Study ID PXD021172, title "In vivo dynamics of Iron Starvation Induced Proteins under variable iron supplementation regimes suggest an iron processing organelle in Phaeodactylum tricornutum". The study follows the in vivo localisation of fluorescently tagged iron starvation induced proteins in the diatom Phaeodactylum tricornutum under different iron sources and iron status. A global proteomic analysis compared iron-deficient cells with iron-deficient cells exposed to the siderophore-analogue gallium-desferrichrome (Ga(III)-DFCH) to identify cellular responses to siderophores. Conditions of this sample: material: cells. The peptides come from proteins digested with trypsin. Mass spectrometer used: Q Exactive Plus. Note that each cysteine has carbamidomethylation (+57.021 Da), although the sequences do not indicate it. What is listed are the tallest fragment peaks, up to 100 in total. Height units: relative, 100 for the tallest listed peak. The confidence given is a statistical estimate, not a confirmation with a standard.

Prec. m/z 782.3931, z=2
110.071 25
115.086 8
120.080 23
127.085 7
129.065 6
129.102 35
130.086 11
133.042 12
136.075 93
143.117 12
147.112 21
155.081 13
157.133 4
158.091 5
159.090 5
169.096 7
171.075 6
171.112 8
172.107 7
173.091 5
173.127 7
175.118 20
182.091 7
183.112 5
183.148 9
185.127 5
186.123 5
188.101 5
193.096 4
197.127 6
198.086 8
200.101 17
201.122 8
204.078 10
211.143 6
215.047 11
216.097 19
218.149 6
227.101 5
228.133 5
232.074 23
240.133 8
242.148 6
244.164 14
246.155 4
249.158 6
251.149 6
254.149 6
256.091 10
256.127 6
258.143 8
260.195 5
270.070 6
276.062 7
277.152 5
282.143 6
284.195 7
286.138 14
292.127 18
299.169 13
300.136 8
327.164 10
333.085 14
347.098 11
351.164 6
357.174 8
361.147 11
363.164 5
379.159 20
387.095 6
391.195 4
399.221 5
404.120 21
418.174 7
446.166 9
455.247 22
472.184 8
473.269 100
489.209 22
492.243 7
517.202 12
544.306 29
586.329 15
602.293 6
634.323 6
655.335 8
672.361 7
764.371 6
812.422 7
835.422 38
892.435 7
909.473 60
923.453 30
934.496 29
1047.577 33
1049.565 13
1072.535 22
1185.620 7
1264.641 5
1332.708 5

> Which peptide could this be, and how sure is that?
ACDGILVYQAPGTAK
Reliability: very high
Could also be: none

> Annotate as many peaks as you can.
147.112 = y1, 218.149 = y2, 473.269 = y5, 544.306 = y6, 672.361 = y7, 835.422 = y8, 934.496 = y9, 1047.577 = y10, 1332.708 = y13, 232.074 = b2, 347.098 = b3, 404.120 = b4, 517.202 = b5, 129.102 = y1-H2O, 130.086 = y1-NH3, 201.122 = y2-NH3, 655.335 = y7-NH3, 204.078 = a2, 489.209 = a5, 256.127 = internal PGT, 284.195 = internal GIL, 286.138 = internal DGI, 327.164 = internal APGT, 333.085 = internal CDG, 363.164 = internal YQA, 391.195 = internal VYQ, 399.221 = internal DGIL, 446.166 = internal CDGI, 133.042 = imm. C(cam), 136.075 = imm. Y
Looks chimeric with: NTYIYPPEPSINR, charge 2, m/z 782.39; its peaks: 175.118 = y1, 216.097 = b2, 379.159 = b3, 492.243 = b4, 586.329 = y5, 812.422 = y7, 909.473 = y8, 1072.535 = y9, 1185.620 = y10